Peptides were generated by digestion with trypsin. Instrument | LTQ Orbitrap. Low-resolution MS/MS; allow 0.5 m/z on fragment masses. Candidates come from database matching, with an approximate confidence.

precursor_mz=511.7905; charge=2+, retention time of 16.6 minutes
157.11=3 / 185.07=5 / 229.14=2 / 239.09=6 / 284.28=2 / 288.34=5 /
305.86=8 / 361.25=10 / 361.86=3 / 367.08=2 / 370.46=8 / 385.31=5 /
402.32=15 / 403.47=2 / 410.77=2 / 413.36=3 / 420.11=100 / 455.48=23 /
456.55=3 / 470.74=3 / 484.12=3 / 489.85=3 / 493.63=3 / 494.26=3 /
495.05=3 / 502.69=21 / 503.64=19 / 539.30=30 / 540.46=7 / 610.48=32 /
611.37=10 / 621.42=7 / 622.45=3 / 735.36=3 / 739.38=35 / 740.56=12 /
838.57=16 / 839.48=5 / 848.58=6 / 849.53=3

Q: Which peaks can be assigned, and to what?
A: 288.34 [y2]; 402.32 [y3]; 539.30 [y4]; 610.48 [y5]; 305.86 [y5++]; 739.38 [y6]; 370.46 [y6++]; 838.57 [y7]; 420.11 [y7++]; 455.48 [y8++]; 185.07 [b2]; 284.28 [b3]; 413.36 [b4]; 621.42 [b6]; 735.36 [b7]; 848.58 [b8]; 361.25 [y6-H2O++]; 502.69 [precursor-H2O++]; 403.47 [y3 M+1]; 540.46 [y4 M+1]; 611.37 [y5 M+1]; 622.45 [b6 M+1]; 740.56 [y6 M+1]; 839.48 [y7 M+1]; 849.53 [b8 M+1]

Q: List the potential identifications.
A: LAVEAHNIR 99%

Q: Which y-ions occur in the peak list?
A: y2, y3, y4, y5, y6, y7 and y8.

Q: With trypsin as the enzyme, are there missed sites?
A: No.

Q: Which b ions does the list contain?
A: b2, b3, b4, b6, b7 and b8.

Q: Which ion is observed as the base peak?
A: The peak at m/z 420.11 comes from y7++, that is, the last 7 residues (VEAHNIR), charge 2+.